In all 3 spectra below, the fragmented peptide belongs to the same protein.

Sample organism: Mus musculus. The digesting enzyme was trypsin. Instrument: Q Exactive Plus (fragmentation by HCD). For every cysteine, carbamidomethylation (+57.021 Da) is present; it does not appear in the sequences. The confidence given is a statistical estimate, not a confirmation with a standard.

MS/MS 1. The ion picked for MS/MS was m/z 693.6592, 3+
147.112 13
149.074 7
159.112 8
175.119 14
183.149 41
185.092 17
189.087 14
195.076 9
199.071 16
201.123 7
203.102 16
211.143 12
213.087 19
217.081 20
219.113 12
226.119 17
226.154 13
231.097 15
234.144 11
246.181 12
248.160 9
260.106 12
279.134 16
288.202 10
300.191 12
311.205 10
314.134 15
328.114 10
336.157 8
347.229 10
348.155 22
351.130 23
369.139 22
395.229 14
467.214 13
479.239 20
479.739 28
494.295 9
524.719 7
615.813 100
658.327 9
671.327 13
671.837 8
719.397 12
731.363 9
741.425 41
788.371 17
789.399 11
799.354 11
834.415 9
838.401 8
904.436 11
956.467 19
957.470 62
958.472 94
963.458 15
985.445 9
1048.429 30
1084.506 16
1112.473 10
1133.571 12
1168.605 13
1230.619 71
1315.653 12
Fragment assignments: 147.112 is y1 +K, 246.181 is y2 +V, 719.397 is y6, 834.415 is y7 +D, 963.458 is y8 +E, 1133.571 is y10 +GL, 1230.619 is y11 +P, 615.813 is y11 2+, 788.371 is y14 2+ +DTE, 231.097 is b2 +ET, 671.327 is y12-H2O 2+, 213.087 is b2-H2O, 203.102 is a2
Ranking:
* ETSSVDTEPGLEDSKEEVK [very strong]

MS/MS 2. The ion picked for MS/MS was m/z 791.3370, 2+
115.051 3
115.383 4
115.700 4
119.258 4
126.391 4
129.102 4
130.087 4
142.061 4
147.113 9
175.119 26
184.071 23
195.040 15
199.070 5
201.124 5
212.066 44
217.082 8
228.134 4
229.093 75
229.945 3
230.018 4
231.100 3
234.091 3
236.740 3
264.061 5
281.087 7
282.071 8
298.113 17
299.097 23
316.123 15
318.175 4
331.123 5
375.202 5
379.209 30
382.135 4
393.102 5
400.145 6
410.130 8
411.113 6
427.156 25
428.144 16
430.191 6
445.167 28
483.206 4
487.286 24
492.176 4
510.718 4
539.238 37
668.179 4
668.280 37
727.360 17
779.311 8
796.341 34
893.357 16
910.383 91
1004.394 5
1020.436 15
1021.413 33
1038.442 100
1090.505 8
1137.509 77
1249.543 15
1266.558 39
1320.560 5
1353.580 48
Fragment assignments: 175.119 is y1 +R, 379.209 is y3 +GF, 539.238 is y4 +C, 668.280 is y5 +E, 796.341 is y6 +Q, 910.383 is y7 +N, 1038.442 is y8 +Q, 1137.509 is y9 +V, 1266.558 is y10 +E, 1353.580 is y11 +S, 229.093 is b2 +NN, 316.123 is b3 +S, 445.167 is b4 +E, 779.311 is y6-NH3, 893.357 is y7-NH3, 1020.436 is y8-H2O, 1021.413 is y8-NH3, 510.718 is y8-H2O 2+, 212.066 is b2-NH3, 298.113 is b3-H2O, 299.097 is b3-NH3, 427.156 is b4-H2O, 428.144 is b4-NH3, 199.070 is int. SE-H2O, 217.082 is int. SE, 228.134 is int. VQ, 331.123 is int. NSE, 430.191 is int. NSEV
Ranking:
* NNSEVQNQECGFR [very strong]

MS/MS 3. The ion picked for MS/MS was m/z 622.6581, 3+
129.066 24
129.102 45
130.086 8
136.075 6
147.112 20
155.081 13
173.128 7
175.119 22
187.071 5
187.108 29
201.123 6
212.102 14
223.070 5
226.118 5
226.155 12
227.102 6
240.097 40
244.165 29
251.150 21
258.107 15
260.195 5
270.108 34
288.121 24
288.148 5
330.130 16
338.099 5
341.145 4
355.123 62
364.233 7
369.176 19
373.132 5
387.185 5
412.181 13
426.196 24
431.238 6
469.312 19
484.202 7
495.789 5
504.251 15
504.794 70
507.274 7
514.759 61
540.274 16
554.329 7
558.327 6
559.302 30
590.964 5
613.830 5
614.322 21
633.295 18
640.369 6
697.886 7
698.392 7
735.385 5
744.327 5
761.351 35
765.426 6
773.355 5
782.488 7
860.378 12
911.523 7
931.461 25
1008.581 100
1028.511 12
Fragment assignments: 147.112 is y1 +K, 244.165 is y2 +P, 469.312 is y4 +PK, 782.488 is y7 +NAK, 911.523 is y8 +E, 1008.581 is y9 +P, 504.794 is y9 2+, 554.329 is y10 2+ +V, 640.369 is y12 2+ +AT, 697.886 is y13 2+ +D, 258.107 is b2 +EQ, 373.132 is b3 +D, 129.102 is y1-H2O, 130.086 is y1-NH3, 226.155 is y2-H2O, 495.789 is y9-H2O 2+, 240.097 is b2-H2O, 355.123 is b3-H2O, 270.108 is int. DAT-H2O, 288.121 is int. DAT, 330.130 is int. DVD, 341.145 is int. PEN, 387.185 is int. VDAT, 412.181 is int. PENA, 540.274 is int. PENAK, 698.392 is y13 2+ 13C
Ranking:
* EQDVDATVPENAKPKPK [very strong]

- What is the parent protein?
  Jouberin (Ahi1, Q8K3E5).

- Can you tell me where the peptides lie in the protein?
  EQDVDATVPENAKPKPK (136-152), NNSEVQNQECGFR (310-322), ETSSVDTEPGLEDSKEEVK (418-436).

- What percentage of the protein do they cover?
  49 of its 1047 residues (5%).